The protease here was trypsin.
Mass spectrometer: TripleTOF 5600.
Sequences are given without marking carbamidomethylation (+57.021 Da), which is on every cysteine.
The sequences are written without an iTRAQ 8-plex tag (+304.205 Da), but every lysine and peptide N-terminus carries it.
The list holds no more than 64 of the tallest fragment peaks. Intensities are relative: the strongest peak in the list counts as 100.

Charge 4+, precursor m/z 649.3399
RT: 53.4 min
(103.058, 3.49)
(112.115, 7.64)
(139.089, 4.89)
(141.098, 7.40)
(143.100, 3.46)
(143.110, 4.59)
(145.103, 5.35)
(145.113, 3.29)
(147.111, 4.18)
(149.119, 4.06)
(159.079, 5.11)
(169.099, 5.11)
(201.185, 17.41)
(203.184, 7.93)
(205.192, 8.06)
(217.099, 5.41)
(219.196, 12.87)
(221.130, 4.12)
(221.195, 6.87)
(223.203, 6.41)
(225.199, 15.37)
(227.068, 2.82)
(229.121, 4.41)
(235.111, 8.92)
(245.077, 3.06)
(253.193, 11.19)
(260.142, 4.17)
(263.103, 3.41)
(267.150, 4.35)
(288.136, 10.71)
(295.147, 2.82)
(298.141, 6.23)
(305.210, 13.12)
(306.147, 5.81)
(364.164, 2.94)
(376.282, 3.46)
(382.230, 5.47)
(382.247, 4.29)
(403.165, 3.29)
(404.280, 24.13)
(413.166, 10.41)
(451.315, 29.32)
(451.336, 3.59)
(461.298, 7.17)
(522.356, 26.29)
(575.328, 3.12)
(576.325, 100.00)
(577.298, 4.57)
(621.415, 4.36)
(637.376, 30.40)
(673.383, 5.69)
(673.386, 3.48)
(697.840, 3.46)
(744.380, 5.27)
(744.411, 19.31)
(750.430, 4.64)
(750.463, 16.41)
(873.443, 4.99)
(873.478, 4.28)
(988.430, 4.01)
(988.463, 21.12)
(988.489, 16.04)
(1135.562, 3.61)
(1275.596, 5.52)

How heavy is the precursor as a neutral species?
First m/z − 1.00728, then × 4: 2593.330 Da.

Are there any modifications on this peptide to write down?
No, none to report.

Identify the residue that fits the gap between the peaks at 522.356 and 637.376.
Taking the difference yields 115.020, in agreement with aspartate (D), residue mass 115.027.

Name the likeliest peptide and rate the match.
VGDPAEDFGTFFSAVIDAK, probability 0.99

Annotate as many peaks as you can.
245.077: internal ED | 263.103: internal DF | 298.141: internal PAE | 305.210: cleaved tag | 376.282: a1 | 404.280: b1 | 413.166: internal DPAE | 451.315: y1 | 461.298: b2 | 522.356: y2 | 576.325: b3 | 637.376: y3 | 673.383: b4 | 744.411: b5 | 750.463: y4 | 873.478: b6 | 988.489: b7 | 1135.562: b8 | 1275.596: b10-H2O

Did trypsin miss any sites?
Missed sites: 0.